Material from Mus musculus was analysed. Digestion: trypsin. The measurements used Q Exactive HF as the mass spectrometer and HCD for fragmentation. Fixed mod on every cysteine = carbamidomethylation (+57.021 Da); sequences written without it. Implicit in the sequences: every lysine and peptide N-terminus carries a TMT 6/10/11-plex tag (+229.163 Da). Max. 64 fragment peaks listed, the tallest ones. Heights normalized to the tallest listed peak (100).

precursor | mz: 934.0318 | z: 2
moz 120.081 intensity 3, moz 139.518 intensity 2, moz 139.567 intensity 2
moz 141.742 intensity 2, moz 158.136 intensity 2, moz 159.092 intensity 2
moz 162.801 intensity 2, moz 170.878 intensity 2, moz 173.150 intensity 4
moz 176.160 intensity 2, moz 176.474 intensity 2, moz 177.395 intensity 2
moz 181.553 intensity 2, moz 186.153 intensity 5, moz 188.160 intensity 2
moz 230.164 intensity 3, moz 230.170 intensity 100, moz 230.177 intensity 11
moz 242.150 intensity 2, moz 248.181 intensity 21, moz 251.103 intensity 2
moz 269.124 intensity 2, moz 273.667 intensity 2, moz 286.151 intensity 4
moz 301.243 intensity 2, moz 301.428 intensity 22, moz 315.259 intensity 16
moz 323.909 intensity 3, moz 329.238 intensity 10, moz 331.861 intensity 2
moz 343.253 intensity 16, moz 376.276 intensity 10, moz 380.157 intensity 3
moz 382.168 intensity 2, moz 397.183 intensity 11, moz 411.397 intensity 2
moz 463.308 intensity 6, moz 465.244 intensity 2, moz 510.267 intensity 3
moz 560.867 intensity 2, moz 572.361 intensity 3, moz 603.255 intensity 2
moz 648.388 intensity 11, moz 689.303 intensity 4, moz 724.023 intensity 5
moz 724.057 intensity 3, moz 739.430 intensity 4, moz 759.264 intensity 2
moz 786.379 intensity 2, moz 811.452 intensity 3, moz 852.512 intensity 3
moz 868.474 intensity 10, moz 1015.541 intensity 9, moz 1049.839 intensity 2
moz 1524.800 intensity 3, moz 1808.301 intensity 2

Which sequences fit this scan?
LPGNQIFGYGQSK - very strong, 99%

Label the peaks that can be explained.
y1 = 376.276 | y2 = 463.308 | y4 = 648.388 | y5 = 811.452 | y6 = 868.474 | y7 = 1015.541 | y12 = 1524.800 | b1 = 343.253 | b5 = 739.430 | b6 = 852.512 | a1 = 315.259 | internal PGN = 269.124 | internal PGNQ = 397.183 | internal PGNQI = 510.267 | immonium F = 120.081 | intact tag = 230.170

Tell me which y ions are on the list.
y1, y2, y4, y5, y6, y7 and y12.

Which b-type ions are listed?
b1, b5 and b6.

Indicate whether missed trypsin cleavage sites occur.
Missed cleavages: none.

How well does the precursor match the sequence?
theoretical_mz=934.0275; error=+4.6 ppm.